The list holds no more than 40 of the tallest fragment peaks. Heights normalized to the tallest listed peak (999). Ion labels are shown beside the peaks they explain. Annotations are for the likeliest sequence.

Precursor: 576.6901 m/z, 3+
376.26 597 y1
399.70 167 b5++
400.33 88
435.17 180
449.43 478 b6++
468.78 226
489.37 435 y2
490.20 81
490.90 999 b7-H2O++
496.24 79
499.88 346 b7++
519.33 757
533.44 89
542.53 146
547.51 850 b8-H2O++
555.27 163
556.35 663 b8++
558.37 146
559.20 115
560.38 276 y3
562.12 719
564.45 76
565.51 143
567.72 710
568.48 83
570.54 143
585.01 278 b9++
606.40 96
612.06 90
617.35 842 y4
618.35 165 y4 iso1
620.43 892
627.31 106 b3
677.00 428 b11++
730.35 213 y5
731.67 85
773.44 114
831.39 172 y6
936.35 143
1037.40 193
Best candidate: [+229.1629]-FLHGNVTLGALK[+229.1629], probability 0.99
Monoisotopic mass: 1727.0500 Da; Error: -0.9 ppm; Share of listed intensity explained: 56%; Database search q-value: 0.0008; Source protein: Ubiquitin-like protein 3 (UBL3, O95164); Protein positions: 66-77; Protein's organism: Homo sapiens; Observed mass: 1727.048 Da; Residues whose order the peaks leave open: F1-H3, G4-N5

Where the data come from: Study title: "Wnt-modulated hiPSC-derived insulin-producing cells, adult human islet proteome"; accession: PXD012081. The sample is from Homo sapiens. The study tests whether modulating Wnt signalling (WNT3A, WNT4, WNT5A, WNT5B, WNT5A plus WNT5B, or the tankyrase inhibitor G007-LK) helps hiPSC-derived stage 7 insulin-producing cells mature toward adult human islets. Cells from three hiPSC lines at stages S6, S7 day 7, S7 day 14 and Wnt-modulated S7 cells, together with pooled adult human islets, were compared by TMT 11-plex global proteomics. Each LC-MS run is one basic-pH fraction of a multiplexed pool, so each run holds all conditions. Recorded for this sample: run type: fraction series; material: hiPSC-derived pancreatic endocrine cells and adult pancreatic islets (mixed in TMT pool); extract: basic pH reversed-phase peptide fraction. Enzyme: trypsin. The fragmentation method was CID, and the measurements were made on Orbitrap Fusion. MS2 resolution: low (0.5 m/z tolerance).